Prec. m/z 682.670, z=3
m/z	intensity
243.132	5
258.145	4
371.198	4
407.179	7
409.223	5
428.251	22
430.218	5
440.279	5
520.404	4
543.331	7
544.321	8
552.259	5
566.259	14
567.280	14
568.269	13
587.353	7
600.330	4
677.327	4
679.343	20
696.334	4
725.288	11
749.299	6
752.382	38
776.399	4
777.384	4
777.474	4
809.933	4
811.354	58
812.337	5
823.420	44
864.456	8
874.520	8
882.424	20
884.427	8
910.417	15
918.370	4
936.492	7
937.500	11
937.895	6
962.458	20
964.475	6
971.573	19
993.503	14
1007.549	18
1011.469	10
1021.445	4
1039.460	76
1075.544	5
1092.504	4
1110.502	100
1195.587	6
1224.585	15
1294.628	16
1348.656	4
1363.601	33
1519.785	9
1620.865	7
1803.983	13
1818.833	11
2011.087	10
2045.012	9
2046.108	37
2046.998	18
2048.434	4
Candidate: RLC[Carbamidomethyl]HEDVEALAAIYEEK
ID confidence: very strong
Modified residues: carbamidomethylation on C3 | Chemical formula: C88H140N24O30S | Share of listed intensity explained: 51% | Bond coverage: 10 of 16 | Taxon: Homo sapiens | Residues the ladder does not order: R1-C3, A12-I13, Y14-K17
Ion assignments:
- y2-H2O, 258.145
- b3, 430.218
- b4, 567.280
- y4, 568.269
- b5, 696.334
- y6, 752.382
- b6, 811.354
- y7, 823.420
- a7, 882.424
- b7, 910.417
- y8, 936.492
- y9, 1007.549
- a8, 1011.469
- b8-H2O, 1021.445
- b8, 1039.460
- b9-H2O, 1092.504
- b9, 1110.502
- b11, 1294.628
- b12-NH3, 1348.656

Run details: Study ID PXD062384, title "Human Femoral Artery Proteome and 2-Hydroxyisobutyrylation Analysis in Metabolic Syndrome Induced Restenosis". Sample organism: Homo sapiens. Digest: trypsin. MS/MS acquired on timsTOF Pro. Where isotope peaks gave a fragment's charge, it was converted to its singly charged m/z.